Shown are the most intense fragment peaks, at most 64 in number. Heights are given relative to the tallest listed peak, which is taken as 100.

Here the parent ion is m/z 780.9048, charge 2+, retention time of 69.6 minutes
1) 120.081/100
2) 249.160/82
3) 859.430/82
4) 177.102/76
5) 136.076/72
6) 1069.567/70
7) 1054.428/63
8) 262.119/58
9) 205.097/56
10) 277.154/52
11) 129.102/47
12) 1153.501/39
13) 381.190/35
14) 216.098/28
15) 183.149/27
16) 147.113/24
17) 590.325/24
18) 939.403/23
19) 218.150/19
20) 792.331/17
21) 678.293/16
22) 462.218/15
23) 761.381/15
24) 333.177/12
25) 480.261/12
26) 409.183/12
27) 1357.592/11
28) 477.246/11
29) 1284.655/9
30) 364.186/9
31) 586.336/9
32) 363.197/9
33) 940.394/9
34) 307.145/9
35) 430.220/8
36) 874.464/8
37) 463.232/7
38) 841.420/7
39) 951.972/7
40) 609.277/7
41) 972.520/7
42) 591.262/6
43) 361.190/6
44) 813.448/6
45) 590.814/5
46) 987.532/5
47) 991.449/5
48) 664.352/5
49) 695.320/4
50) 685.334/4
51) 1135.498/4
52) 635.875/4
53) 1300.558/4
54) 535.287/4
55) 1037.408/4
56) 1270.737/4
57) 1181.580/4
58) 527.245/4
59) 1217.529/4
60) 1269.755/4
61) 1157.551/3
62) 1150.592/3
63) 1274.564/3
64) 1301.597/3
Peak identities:
147.113 → y(1)+ +K
477.246 → y(4)+ +GSW
590.325 → y(5)+ +L
859.430 → y(8)+ +PGD
430.220 → y(8)++
972.520 → y(9)+ +L
1069.567 → y(10)+ +P
535.287 → y(10)++
1284.655 → y(12)+ +SQ
277.154 → b(2)+ +YL
364.186 → b(3)+ +S
129.102 → y(1)-H2O+
841.420 → y(8)-H2O+
249.160 → a(2)+
527.245 → int(PGDLGS)
136.076 → imm. Y
Putative peptide: YLSQPLPGDLGSWK
How sure: confident
Elemental formula: C73H109N17O21
Calculated mass: 1559.7984 Da
Mass error: -2.1 ppm
Share of listed intensity explained: 39%
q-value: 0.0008
Precursor neutral mass: 1559.795 Da
Residues the ladder does not order: Y1-L2, P7-D9, G11-W13

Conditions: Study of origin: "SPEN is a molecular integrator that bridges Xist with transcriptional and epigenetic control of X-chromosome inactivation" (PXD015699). Sample: Mus musculus. Recorded for this sample: material: nuclear extract; extract: GFP-trap immunoprecipitate. Digest: trypsin. Data were collected with HCD fragmentation on Q Exactive HF-X.